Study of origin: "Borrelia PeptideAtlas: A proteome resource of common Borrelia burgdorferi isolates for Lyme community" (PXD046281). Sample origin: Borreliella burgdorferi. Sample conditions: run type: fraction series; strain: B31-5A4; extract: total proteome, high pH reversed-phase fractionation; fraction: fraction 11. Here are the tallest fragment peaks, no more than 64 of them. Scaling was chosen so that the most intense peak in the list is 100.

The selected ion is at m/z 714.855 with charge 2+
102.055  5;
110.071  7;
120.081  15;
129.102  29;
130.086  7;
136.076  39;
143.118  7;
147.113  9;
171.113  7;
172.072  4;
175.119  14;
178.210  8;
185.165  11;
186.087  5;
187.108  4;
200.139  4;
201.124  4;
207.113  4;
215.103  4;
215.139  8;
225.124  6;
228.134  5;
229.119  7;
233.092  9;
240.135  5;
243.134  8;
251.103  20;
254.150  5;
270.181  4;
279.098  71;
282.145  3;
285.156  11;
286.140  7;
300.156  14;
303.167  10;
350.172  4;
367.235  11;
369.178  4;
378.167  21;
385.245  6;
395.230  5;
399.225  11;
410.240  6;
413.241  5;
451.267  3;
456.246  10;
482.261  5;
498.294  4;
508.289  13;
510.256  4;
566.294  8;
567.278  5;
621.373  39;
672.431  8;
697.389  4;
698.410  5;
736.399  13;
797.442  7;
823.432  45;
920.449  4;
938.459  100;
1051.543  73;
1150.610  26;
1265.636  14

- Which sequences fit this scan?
  * YDVIN[Deamidated]SDIGYIR [confident]

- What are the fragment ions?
  * 938.459 = y8
* 1051.543 = y9
* 279.098 = b2
* 823.432 = y7
* 136.076 = imm Y
* 621.373 = y5
* 1150.610 = y10
* 378.167 = b3
* 251.103 = a2
* 175.119 = y1
* 1265.636 = y11
* 508.289 = y4
* 736.399 = y6
* 171.113 = internal IG
* 286.140 = internal DIG
* 229.119 = internal IN[Deamidated]
* 143.118 = internal IG-CO
* 215.103 = internal DV
* 187.108 = internal DV-CO
* 920.449 = y8-H2O
* 350.172 = a3
* 201.124 = internal IN[Deamidated]-CO
* 451.267 = y3

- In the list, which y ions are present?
  y1, y3, y4, y5, y6, y7, y8, y9, y10 and y11.

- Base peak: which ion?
  The ion at m/z 938.459 is y8, corresponding to the last 8 residues (NSDIGYIR), charge 1+.